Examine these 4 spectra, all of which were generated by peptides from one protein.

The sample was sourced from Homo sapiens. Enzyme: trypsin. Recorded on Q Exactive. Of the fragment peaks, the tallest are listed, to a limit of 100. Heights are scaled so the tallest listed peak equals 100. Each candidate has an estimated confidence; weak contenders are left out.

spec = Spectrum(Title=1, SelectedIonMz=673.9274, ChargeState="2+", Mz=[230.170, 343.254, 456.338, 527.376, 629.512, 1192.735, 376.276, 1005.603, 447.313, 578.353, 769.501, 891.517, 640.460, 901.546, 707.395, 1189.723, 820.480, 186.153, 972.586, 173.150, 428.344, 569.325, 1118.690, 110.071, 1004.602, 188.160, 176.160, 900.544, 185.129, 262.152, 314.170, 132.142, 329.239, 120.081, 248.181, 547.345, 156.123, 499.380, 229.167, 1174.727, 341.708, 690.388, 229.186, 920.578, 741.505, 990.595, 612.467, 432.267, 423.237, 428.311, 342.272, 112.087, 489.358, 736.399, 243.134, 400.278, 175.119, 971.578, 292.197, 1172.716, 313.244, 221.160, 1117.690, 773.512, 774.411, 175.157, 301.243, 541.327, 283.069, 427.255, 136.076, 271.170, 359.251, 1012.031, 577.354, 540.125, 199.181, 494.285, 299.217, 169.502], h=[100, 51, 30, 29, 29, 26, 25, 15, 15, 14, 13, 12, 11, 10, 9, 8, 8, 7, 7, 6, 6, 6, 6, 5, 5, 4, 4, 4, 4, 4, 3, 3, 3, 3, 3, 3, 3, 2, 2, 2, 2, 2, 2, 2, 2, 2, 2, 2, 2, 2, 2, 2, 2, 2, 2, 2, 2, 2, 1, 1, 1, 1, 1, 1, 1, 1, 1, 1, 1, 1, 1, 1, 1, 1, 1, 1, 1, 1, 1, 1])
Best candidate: (+229.16)-LIALEMAK(+229.16)
Certainty: 0.99
Also possible: nothing close
Annotated peaks:
internal IA: 185.129
tag ion: 230.170
internal LE: 243.134
internal ALE: 314.170
b1: 343.254
y1-NH3: 359.251
y1: 376.276
internal IALE: 427.255
a2: 428.344
y2: 447.313
b2: 456.338
a3: 499.380
b3: 527.376
y3: 578.353
a4: 612.467
b4: 640.460
y4: 707.395
a5: 741.505
b5: 769.501
y5: 820.480
y6: 891.517
b6: 900.544
b7: 971.578
y7: 1004.602

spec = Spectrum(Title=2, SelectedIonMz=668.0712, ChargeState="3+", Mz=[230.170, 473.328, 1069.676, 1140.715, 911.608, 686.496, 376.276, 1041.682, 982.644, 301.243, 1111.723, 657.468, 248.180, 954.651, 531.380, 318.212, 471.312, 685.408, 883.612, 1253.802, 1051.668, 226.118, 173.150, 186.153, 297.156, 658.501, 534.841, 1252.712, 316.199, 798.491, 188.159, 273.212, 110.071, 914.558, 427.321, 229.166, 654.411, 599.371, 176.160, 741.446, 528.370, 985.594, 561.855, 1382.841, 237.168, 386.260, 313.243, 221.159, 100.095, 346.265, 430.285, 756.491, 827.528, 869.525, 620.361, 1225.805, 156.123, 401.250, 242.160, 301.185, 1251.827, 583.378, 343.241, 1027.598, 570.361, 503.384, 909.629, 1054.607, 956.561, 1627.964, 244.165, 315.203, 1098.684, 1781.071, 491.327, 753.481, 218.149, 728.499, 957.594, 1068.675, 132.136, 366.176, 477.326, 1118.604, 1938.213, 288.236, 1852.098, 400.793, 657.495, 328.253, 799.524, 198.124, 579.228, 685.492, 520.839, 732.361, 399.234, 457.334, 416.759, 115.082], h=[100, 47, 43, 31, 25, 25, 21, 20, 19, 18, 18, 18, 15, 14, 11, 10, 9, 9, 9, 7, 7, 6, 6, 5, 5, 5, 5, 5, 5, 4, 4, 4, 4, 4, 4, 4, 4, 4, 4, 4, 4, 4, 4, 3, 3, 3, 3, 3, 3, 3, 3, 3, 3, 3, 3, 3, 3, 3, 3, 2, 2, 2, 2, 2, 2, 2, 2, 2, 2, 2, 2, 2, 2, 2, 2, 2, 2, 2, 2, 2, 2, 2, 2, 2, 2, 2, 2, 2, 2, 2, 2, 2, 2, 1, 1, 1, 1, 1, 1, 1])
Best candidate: (+229.16)-VK(+229.16)PQASALEM(+15.99)PK(+229.16)
Certainty: 0.99
Also possible: nothing close
Annotated peaks:
tag ion: 230.170
y2^2+: 237.168
internal PQA: 297.156
a1: 301.243
y1: 376.276
y2: 473.328
b7-H2O^2+: 561.855
internal K(+229.16)PQ: 583.378
y3: 620.361
internal K(+229.16)PQA: 654.411
a2: 658.501
y4-CH4SO: 685.408
b2: 686.496
y5-CH4SO: 798.491
y6-CH4SO: 869.525
a4: 883.612
b4: 911.608
a5: 954.651
y7-CH4SO: 956.561
b5: 982.644
y8-CH4SO: 1027.598
a6: 1041.682
b6-H2O: 1051.668
b6: 1069.676
b7: 1140.715
a8: 1225.805
y10-CH4SO: 1252.712
b8: 1253.802
b9: 1382.841

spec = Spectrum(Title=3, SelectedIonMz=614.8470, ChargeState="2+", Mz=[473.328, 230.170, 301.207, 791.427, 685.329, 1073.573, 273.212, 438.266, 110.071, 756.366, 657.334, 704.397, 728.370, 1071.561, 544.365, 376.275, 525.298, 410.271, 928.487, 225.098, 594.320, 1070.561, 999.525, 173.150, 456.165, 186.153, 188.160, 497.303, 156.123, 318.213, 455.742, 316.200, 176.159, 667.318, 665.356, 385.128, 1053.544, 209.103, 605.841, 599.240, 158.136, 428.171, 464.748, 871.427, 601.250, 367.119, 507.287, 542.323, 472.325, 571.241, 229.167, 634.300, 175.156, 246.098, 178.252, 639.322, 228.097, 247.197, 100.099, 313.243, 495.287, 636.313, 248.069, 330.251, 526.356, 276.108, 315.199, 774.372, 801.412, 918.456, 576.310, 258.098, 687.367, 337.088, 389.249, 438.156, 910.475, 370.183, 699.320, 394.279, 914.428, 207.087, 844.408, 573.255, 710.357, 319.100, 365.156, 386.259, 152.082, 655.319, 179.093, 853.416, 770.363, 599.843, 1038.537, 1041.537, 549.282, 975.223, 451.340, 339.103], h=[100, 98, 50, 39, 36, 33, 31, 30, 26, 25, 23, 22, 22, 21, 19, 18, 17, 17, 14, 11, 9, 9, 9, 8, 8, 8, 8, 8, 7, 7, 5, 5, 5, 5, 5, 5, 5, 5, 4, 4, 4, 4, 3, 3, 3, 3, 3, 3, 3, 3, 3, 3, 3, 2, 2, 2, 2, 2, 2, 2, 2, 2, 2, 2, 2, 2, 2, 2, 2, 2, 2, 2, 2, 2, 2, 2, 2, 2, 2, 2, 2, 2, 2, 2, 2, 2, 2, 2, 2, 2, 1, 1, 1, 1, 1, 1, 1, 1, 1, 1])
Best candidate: (+229.16)-AHSC(+57.02)APK(+229.16)
Certainty: 0.99
Also possible: nothing close
Annotated peaks:
Imm-H: 110.071
internal HS-H2O: 207.087
internal HS: 225.098
tag ion: 230.170
internal SC(+57.02): 248.069
a1: 273.212
b1: 301.207
internal HSC(+57.02)-H2O: 367.119
y1: 376.275
internal HSC(+57.02): 385.128
a2: 410.271
b2: 438.266
y6-H2O^2+: 455.742
internal HSC(+57.02)A: 456.165
y6^2+: 464.748
y2: 473.328
a3: 497.303
b3-H2O: 507.287
b3: 525.298
y3-H2O: 526.356
y3: 544.365
precursor-H2O^2+: 605.841
a4: 657.334
b4-H2O: 667.318
b4: 685.329
y4-NH3: 687.367
y4: 704.397
a5: 728.370
b5: 756.366
y5: 791.427
b6: 853.416
y6-H2O: 910.475
y6: 928.487

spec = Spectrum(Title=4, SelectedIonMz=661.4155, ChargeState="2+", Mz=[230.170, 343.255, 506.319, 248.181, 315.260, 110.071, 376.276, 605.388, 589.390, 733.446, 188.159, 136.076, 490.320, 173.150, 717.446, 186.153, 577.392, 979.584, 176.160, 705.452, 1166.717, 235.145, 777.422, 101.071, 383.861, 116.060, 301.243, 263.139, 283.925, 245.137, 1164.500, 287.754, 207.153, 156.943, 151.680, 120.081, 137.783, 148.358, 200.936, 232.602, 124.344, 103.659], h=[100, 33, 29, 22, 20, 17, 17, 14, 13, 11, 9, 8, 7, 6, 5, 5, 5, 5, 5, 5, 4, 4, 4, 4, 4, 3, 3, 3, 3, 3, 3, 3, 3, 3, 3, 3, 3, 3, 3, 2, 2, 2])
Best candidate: (+229.16)-LYVQVNK(+229.16)
Certainty: 0.99
Also possible: nothing close
Annotated peaks:
Imm-Q: 101.071
Imm-Y: 136.076
tag ion: 230.170
internal YV-CO: 235.145
internal YV: 263.139
a1: 315.260
b1: 343.255
y1: 376.276
y2: 490.320
b2: 506.319
a3: 577.392
y3: 589.390
b3: 605.388
a4: 705.452
y4: 717.446
b4: 733.446
y6: 979.584

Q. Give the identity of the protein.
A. Ethanolamine kinase 2 (ETNK2, Q9NVF9).

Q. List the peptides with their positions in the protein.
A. AHSCAPK (136-142), LIALEMAK (174-181), LYVQVNK (329-335), VKPQASALEMPK (375-386).

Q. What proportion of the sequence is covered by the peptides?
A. 34 of 386 residues covered (9%).